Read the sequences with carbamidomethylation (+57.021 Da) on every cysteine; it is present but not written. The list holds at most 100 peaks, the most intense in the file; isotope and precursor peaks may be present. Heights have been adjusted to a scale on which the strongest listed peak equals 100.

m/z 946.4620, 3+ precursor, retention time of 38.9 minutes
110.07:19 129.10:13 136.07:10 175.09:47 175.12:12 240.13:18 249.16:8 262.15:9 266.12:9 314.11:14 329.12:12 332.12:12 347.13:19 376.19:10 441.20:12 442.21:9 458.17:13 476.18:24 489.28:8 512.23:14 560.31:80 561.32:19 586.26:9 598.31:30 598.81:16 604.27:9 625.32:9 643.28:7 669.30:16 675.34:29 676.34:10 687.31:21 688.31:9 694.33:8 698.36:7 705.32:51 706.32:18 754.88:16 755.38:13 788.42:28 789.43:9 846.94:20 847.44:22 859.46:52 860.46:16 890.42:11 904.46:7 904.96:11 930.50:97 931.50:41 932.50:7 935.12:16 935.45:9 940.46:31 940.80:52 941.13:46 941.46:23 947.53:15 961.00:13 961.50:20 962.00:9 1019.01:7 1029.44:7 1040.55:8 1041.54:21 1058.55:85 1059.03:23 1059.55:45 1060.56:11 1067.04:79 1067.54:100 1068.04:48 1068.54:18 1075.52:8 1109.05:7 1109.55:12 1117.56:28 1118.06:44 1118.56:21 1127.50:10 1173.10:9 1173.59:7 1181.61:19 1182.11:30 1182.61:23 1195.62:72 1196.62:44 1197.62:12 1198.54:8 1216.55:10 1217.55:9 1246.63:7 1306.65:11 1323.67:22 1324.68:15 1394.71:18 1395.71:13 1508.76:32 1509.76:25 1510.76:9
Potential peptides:
#1 SGW[Oxidation]EKTPDLDAINAQHQAALDALNSR (more likely than not, 70%)
Measured neutral mass: 2836.364 Da
Explained peaks: Imm-H = 110.07, y1 = 175.12, y2 = 262.15, internal QH = 266.12, internal W[Oxidation]E-H2O = 314.11, b3-H2O = 329.12, internal W[Oxidation]E = 332.12, b3 = 347.13, y3 = 376.19, internal PDLD = 441.20, b4-H2O = 458.17, b4 = 476.18, y4 = 489.28, internal PDLDA = 512.23, y5 = 560.31, y5 isotope = 561.32, b5-H2O = 586.26, y11++ = 598.31, y11++ isotope = 598.81, b5 = 604.27, internal PDLDAI = 625.32, y6 = 675.34, y6 isotope = 676.34, b6-H2O = 687.31, b6-H2O isotope = 688.31, b6 = 705.32, b6 isotope = 706.32, y14++ = 754.88, y14++ isotope = 755.38, y7 = 788.42, y7 isotope = 789.43, y16++ = 846.94, y16++ isotope = 847.44, y8 = 859.46, y8 isotope = 860.46, b16++ = 890.42, y17++ = 904.46, y17++ isotope = 904.96, y9 = 930.50, y9 isotope = 931.50, y9 2nd isotope = 932.50, precursor-H2O+++ = 940.46, precursor-H2O+++ isotope = 940.80, precursor-H2O+++ 2nd isotope = 941.13, precursor-H2O+++ 3rd isotope = 941.46, y18++ = 961.00, y18++ isotope = 961.50, y18++ 2nd isotope = 962.00, y10-H2O = 1040.55, y10-NH3 = 1041.54, y10 = 1058.55, y10 isotope = 1059.55, y10 2nd isotope = 1060.56, y20++ = 1067.04, y20++ isotope = 1067.54, y20++ 2nd isotope = 1068.04, y20++ 3rd isotope = 1068.54, y21++ = 1117.56, y21++ isotope = 1118.06, y21++ 2nd isotope = 1118.56, b10-H2O = 1127.50, y22-NH3++ = 1173.10, y22-NH3++ isotope = 1173.59, y22++ = 1181.61, y22++ isotope = 1182.11, y22++ 2nd isotope = 1182.61, y11 = 1195.62, y11 isotope = 1196.62, y11 2nd isotope = 1197.62, b11-H2O = 1198.54, b11 = 1216.55, b11 isotope = 1217.55, y12-NH3 = 1306.65, y12 = 1323.67, y12 isotope = 1324.68, y13 = 1394.71, y13 isotope = 1395.71, y14 = 1508.76, y14 isotope = 1509.76, y14 2nd isotope = 1510.76

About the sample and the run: The sample was prepared from Prevotella intermedia ATCC 25611 = DSM 20706. Recorded for this sample: strain: ATCC 25611. Proteins were digested with trypsin. Note that the instrument was Orbitrap Fusion Lumos.